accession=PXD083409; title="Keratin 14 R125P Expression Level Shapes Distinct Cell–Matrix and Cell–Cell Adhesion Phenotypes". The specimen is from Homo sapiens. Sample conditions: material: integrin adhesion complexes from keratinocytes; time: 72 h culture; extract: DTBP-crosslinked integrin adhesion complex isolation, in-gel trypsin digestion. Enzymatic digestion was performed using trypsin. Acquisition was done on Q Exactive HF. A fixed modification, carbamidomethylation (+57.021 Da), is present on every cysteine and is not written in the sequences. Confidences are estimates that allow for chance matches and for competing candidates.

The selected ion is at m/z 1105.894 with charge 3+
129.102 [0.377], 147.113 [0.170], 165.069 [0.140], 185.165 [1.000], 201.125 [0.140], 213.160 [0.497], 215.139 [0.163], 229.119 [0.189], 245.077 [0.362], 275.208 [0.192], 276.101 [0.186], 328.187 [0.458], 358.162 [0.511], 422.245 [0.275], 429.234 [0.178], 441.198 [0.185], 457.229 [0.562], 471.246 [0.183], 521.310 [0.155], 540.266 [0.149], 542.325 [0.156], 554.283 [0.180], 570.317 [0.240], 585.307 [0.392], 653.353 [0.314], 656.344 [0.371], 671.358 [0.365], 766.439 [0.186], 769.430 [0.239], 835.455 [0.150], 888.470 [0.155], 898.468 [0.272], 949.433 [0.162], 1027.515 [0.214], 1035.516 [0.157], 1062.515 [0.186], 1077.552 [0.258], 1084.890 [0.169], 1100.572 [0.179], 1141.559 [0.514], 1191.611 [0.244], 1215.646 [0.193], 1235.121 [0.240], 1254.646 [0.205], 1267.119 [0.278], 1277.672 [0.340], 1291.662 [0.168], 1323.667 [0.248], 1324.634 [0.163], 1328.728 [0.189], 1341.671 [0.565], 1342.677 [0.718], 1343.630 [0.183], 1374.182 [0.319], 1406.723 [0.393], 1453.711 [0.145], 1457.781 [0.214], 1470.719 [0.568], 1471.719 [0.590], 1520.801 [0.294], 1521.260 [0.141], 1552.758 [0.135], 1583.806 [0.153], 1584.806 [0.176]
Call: VLDELTLSKTDLEM(+15.99)QIESLNEELAYM(+15.99)KK, confident, 99%
Mods: oxidation on M14 and oxidation on M26
Elemental formula: C143H239N33O52S2
Calculated monoisotopic mass: 3314.6513 Da
Share of listed intensity explained: 75%
Bond coverage: 21 of 27
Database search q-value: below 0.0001
Species: Homo sapiens
Observed mass: 3314.660 Da
Stretches of unproven order: V1-L2, L7-D11, M14-Q15
Peak annotations: 185.165 a2+; 1342.677 y11+ isotope; 1471.719 y12+ isotope; 1470.719 y12+; 1341.671 y11+; 457.229 b4+; 1141.559 y9+; 358.162 internal LDE; 213.160 b2+; 328.187 b3+; 1406.723 y12-CH4SO+; 585.307 y4+; 129.102 y1-H2O+; 656.344 y5+; 671.358 b6+; 245.077 internal DE; 1277.672 y11-CH4SO+; 653.353 b6-H2O+; 422.245 y3+; 898.468 y7+; 1323.667 y11-H2O+; 570.317 b5+; 769.430 y6+; 1457.781 b13+; 1027.515 y8+; 1254.646 y10+; 1215.646 b11+; 275.208 y2+; 1328.728 b12+; 229.119 internal LD; 276.101 internal M(+15.99)Q; 766.439 b7-H2O+; 471.246 internal LDEL; 429.234 a4+; 1584.806 y13+ isotope; 147.113 y1+; 1324.634 y11-NH3+; 215.139 internal LT; 521.310 y4-CH4SO+; 1583.806 y13+; 201.125 internal LS